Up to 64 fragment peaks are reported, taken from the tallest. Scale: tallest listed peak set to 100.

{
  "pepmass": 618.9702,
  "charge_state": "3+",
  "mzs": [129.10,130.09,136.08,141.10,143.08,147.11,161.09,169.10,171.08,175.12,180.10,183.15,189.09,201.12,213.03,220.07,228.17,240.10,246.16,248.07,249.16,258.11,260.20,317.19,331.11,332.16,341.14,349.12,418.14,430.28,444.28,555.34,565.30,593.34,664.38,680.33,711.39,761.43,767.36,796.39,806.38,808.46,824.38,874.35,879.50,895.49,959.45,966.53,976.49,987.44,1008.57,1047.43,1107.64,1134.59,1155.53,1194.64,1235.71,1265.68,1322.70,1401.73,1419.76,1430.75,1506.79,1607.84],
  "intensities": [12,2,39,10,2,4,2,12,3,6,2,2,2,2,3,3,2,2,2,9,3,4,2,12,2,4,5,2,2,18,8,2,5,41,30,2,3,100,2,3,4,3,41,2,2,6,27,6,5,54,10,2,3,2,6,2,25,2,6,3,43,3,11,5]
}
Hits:
- SC[Carbamidomethyl]TSPGADISGHLQPSLK (almost certain)
Mods: carbamidomethylation on C2
Elemental formula: C77H127N23O28S
Theoretical neutral mass: 1853.8942 Da
Mass error: -2.9 ppm
Bond coverage: 11 of 17
Assignments: y1 = 147.11 | y2 = 260.20 | y4 = 444.28 | y8 = 879.50 | y9 = 966.53 | y11 = 1194.64 | y12 = 1265.68 | y13 = 1322.70 | y14 = 1419.76 | y15 = 1506.79 | y16 = 1607.84 | b2 = 248.07 | b3 = 349.12 | y1-H2O = 129.10 | y1-NH3 = 130.09 | y14-H2O = 1401.73 | b3-H2O = 331.11 | b4-H2O = 418.14 | a2 = 220.07

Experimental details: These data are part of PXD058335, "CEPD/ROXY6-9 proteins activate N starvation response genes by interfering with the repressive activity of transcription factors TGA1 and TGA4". Sample organism: Arabidopsis thaliana. Sample conditions: strain: Col-0; material: root; treatment: biotin 150 µM, 1 h; extract: streptavidin pull-down of biotinylated proteins. The peptides come from proteins digested with trypsin. Acquisition was done on Q Exactive HF. Charge deconvolution was applied to those fragments whose charge was readable.